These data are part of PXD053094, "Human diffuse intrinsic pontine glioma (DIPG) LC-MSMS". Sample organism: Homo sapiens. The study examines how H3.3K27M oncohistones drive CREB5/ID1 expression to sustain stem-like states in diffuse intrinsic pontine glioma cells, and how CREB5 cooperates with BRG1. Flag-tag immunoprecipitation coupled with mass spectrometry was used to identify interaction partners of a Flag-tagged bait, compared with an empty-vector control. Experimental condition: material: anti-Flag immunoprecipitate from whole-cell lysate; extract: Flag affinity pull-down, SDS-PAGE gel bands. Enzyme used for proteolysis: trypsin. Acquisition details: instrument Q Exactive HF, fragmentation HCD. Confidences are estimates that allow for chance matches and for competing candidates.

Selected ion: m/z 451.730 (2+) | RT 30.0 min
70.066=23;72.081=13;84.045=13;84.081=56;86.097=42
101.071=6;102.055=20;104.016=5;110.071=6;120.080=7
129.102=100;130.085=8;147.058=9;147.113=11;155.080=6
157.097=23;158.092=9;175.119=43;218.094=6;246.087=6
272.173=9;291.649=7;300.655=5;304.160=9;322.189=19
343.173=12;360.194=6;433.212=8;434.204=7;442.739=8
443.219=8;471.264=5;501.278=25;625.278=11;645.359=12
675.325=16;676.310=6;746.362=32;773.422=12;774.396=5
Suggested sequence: GVAC(+71.04)TQPR
Est. probability: 99%
Backbone bonds with an ion: 5 of 7 | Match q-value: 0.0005 | Organism: Homo sapiens
Assigned peaks: 70.066 is immonium P | 72.081 is immonium V | 84.045 is immonium Q-NH3 | 101.071 is immonium Q | 129.102 is a2 | 157.097 is b2 | 158.092 is y1-NH3 | 175.119 is y1 | 272.173 is y2 | 443.219 is prec-NH3^2+ | 501.278 is y4 | 675.325 is y5 | 746.362 is y6